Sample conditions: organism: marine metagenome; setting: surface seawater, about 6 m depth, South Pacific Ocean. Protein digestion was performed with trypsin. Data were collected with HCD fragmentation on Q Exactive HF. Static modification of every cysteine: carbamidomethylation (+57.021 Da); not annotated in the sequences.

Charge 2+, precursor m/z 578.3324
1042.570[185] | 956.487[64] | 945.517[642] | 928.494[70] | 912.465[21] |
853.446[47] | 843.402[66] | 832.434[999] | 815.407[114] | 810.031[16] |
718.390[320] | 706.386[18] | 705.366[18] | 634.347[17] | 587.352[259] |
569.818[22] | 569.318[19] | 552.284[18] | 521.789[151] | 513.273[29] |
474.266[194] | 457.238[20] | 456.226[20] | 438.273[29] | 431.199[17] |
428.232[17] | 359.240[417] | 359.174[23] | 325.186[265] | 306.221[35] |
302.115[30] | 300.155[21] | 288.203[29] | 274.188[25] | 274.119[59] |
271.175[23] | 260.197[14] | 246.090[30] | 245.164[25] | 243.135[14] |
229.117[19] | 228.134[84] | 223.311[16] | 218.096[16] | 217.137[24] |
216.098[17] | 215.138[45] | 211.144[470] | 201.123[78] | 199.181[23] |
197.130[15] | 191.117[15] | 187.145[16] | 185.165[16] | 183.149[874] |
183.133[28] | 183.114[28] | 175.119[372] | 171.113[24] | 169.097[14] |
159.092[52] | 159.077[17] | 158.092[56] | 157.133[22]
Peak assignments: y7 (832.434), a2 (183.149), y8 (945.517), b2 (211.144), y3 (359.240), y1 (175.119), y6 (718.390), PLN internal (325.186), y5 (587.352), y4 (474.266), y9 (1042.570), y9^2 (521.789), y7-NH3 (815.407), LN internal (228.134), LD-CO internal (201.123), y8-NH3 (928.494), y1-NH3 (158.092), b3-H2O (306.221), NM internal (246.090), y2 (288.203), b4 (438.273), y9-NH3^2 (513.273), LNM internal (359.174), y2-NH3 (271.175), parent-NH3^2 (569.818), LDA internal (300.155), PLNM internal (456.226), y4-NH3 (457.238), LD internal (229.117), b5-NH3 (552.284), NM-CO internal (218.096)
Ranked matches:
1. LPLNMLDALR [confident]
Chemical formula: C51H90N14O14S; Calculated monoisotopic mass: 1154.6482 Da; Share of listed intensity explained: 87%; Backbone bonds with an ion: 9 of 9; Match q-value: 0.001